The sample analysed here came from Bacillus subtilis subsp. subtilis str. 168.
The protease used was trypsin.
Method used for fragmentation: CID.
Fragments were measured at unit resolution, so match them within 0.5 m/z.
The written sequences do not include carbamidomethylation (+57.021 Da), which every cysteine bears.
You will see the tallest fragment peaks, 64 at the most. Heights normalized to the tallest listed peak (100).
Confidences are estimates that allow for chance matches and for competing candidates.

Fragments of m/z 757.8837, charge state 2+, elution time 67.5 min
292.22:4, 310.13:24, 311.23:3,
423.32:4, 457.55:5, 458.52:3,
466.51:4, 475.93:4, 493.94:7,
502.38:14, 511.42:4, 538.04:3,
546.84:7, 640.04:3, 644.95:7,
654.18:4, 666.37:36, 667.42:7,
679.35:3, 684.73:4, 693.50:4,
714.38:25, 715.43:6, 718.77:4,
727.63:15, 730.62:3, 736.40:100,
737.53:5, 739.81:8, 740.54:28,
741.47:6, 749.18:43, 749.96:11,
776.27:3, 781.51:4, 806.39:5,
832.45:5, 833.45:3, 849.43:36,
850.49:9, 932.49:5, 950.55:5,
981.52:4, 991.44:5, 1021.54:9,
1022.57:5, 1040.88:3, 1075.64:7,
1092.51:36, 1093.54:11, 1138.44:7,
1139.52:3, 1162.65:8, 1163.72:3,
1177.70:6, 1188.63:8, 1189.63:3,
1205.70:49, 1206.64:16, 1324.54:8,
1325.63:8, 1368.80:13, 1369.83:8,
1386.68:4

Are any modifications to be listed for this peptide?
Yes. Mods: carbamylation on the N-terminus.

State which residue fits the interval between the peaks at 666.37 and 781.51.
The match is aspartate (D): gap 115.14, residue mass 115.03.

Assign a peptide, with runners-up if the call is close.
* [+43.0058]-NGYRSIDTAAIYK: probable, 85%

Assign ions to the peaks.
- 292.22: y2-H2O
- 310.13: y2
- 423.32: y3
- 502.38: b9-H2O^2
- 666.37: y6
- 667.42: y6 M+1
- 749.18: precursor-H2O^2
- 781.51: y7
- 832.45: b7-NH3
- 833.45: b7-NH3 M+1
- 849.43: b7
- 850.49: b7 M+1
- 932.49: b8-H2O
- 950.55: b8
- 981.52: y9
- 1021.54: b9
- 1022.57: b9 M+1
- 1075.64: b10-NH3
- 1092.51: b10
- 1093.54: b10 M+1
- 1177.70: a11
- 1188.63: b11-NH3
- 1189.63: b11-NH3 M+1
- 1205.70: b11
- 1206.64: b11 M+1
- 1368.80: b12
- 1369.83: b12 M+1

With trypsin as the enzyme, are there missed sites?
It contains 1, located after R4.

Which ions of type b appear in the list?
b7, b8, b9, b10, b11 and b12.

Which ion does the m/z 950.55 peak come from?
m/z: 950.55 | Ion: b8 | Description: the first 8 residues (NGYRSIDT), charge 1+